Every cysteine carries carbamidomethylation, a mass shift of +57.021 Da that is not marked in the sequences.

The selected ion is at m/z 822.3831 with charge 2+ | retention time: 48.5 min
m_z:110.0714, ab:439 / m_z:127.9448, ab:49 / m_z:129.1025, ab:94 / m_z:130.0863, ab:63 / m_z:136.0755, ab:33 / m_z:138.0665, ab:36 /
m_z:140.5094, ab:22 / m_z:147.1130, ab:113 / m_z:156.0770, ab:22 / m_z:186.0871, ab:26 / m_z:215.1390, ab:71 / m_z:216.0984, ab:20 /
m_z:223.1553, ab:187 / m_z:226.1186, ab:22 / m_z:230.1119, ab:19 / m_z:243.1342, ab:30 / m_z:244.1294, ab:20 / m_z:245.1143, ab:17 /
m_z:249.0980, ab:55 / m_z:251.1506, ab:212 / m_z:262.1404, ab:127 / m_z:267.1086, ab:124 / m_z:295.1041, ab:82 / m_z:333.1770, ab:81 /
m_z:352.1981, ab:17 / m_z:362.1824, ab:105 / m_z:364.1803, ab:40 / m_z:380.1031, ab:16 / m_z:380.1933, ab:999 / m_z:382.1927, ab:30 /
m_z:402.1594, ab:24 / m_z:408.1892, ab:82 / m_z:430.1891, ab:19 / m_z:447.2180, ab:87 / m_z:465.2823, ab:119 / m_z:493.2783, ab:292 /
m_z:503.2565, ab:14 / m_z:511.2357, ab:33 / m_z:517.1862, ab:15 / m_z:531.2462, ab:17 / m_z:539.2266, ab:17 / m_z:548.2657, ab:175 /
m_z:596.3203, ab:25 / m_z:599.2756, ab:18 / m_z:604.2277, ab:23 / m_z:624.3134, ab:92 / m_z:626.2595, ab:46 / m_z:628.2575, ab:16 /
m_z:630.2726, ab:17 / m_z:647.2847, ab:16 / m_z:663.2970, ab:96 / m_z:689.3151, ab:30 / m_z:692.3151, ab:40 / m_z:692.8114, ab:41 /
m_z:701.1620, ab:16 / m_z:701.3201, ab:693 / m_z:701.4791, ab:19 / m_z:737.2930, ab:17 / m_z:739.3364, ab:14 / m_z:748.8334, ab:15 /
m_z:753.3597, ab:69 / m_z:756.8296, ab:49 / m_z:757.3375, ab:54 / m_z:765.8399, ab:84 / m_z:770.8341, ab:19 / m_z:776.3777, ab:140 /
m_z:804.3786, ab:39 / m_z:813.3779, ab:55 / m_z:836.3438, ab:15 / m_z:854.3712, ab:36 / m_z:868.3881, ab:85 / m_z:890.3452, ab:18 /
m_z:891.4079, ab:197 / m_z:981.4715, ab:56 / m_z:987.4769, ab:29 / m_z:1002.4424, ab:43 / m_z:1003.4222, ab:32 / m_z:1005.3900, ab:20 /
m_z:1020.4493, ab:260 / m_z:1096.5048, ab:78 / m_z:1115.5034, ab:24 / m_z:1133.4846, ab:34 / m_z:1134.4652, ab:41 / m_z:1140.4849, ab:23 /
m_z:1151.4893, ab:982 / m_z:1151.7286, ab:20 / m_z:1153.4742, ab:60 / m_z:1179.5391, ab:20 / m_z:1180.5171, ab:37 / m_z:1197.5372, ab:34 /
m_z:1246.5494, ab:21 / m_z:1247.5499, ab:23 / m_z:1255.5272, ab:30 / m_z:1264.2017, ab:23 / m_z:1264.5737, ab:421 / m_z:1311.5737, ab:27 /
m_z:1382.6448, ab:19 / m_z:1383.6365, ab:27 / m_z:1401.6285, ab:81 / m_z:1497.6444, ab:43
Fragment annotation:
y1 +K: 147.1130
y2 +D: 262.1404
y3 +A: 333.1770
y4 +N: 447.2180
y5 +T: 548.2657
y6 +D: 663.2970
y7 +L: 776.3777
y8 +D: 891.4079
y9 +E: 1020.4493
y10 +M: 1151.4893
y11 +I: 1264.5737
y12 +H: 1401.6285
y12 2+: 701.3201
y13 2+ +E: 765.8399
b2 +IE: 243.1342
b3 +H: 380.1933
b4 +I: 493.2783
b5 +M: 624.3134
b6 +E: 753.3597
b7 +D: 868.3881
b8 +L: 981.4715
b9 +D: 1096.5048
b10 +T: 1197.5372
b10 2+: 599.2756
b11 +N: 1311.5737
b13 +AD: 1497.6444
y1-H2O: 129.1025
y1-NH3: 130.0863
y2-H2O: 244.1294
y2-NH3: 245.1143
y4-NH3: 430.1891
y5-NH3: 531.2462
y9-H2O: 1002.4424
y9-NH3: 1003.4222
y10-H2O: 1133.4846
y10-NH3: 1134.4652
y11-H2O: 1246.5494
y11-NH3: 1247.5499
y12-H2O: 1383.6365
y12-H2O 2+: 692.3151
y12-NH3 2+: 692.8114
y13-H2O 2+: 756.8296
y13-NH3 2+: 757.3375
b3-H2O: 362.1824
b10-H2O: 1179.5391
b11-H2O 2+: 647.2847
a2: 215.1390
a3: 352.1981
a4: 465.2823
a5: 596.3203
precursor-H2O 2+: 813.3779
int NA: 186.0871
int TN: 216.0984
int HI-CO: 223.1553
int EH-H2O: 249.0980
int HI: 251.1506
int EH: 267.1086
int HIM: 382.1927
int DTNA: 402.1594
int EHIM: 511.2357
H immonium: 110.0714
Candidates:
- IEHIMEDLDTNADK | almost certain
Formula: C68H110N18O27S; Theoretical neutral mass: 1642.7509 Da; Error: +0.5 ppm; Share of listed intensity explained: 87%; Backbone bonds with an ion: 13 of 13; Organism: Homo sapiens; Cleavage: one end was not made by the enzyme; Order not shown by the fragments: none

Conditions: The biological source of the sample is Homo sapiens. The sample: material: skin. Protein cleavage by trypsin. Instrument: Orbitrap Exploris 480 (fragmentation by HCD).